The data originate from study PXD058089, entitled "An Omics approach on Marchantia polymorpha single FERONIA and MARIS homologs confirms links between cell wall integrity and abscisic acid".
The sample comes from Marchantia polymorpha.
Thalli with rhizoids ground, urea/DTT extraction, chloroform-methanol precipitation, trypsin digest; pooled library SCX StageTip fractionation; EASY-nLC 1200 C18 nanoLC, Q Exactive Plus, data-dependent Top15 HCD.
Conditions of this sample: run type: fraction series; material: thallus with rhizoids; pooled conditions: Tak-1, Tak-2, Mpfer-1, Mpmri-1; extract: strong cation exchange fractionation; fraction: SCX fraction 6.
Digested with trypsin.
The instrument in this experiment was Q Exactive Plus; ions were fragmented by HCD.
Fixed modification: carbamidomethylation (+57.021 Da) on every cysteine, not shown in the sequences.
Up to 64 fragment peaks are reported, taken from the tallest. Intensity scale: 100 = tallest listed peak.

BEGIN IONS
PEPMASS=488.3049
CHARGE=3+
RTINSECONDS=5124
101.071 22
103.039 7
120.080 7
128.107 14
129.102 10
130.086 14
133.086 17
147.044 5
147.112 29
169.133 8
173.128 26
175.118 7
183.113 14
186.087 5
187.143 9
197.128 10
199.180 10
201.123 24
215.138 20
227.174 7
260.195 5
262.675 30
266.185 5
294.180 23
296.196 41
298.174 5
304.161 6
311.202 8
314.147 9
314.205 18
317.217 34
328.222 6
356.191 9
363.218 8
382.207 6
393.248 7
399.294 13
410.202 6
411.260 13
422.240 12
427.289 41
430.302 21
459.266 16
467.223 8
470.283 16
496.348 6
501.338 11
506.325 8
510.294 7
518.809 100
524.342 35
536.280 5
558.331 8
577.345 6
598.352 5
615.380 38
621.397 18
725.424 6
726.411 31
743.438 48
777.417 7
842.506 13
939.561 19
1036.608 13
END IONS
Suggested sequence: VTLLPPVQNAIGIK
Confidence: confident
PTMs: none
Calculated mass: 1461.8919 Da
Matched intensity: 79%
Source protein: NmrA-like domain-containing protein (AXG93_1487s1260, A0A176WN54)
Residues: 121-134
Organism: Marchantia polymorpha
Neutral mass: 1461.893 Da
Interpreted peaks:
518.809 y10++
743.438 y7+
296.196 b3-H2O+
427.289 b4+
615.380 y6+
524.342 b5+
317.217 y3+
726.411 y7-NH3+
147.112 y1+
173.128 a2+
201.123 b2+
294.180 int PPV
101.071 imm. Q
430.302 y4+
215.138 int TL
939.561 y9+
621.397 b6+
314.205 b3+
470.283 y9++
183.113 b2-H2O+
130.086 y1-NH3+
1036.608 y10+
399.294 a4+
842.506 y8+
422.240 int PPVQ
501.338 y5+
129.102 y1-H2O+
197.128 int PV
199.180 int LL-CO
356.191 int NAIG
314.147 int QNA
187.143 int TL-CO
169.133 int PV-CO
510.294 y10-NH3++
227.174 int LL
328.222 int TLL
496.348 a5+
186.087 int NA
536.280 int PPVQN
260.195 y2+
598.352 y6-NH3+